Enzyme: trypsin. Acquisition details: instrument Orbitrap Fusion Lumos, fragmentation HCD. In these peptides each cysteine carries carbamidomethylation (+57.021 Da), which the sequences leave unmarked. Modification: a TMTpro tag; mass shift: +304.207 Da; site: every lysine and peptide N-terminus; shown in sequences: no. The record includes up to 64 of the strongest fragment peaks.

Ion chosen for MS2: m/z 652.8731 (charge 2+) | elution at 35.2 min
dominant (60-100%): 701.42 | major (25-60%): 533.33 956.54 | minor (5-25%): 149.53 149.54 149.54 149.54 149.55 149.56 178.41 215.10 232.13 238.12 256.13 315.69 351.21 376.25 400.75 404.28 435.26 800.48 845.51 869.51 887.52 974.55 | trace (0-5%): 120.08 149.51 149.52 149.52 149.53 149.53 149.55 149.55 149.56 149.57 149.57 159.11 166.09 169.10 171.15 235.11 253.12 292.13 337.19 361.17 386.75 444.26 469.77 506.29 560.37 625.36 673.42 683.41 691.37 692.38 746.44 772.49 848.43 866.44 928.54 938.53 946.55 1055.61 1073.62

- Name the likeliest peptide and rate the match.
  * VEPAVSSVVN (99%)

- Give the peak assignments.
  internal-PA at 169.10, y2-NH3 at 215.10, y2 at 232.13, b1 at 404.28, b2 at 533.33, a4 at 673.42, b4-H2O at 683.41, b4 at 701.42, a5 at 772.49, b5 at 800.48, b6-H2O at 869.51, b6 at 887.52, a7 at 946.55, b7-H2O at 956.54, b7 at 974.55, b8-H2O at 1055.61, b8 at 1073.62

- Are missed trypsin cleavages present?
  Zero.

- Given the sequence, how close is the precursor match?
  The computed m/z is 652.8727; the error is therefore +0.6 ppm.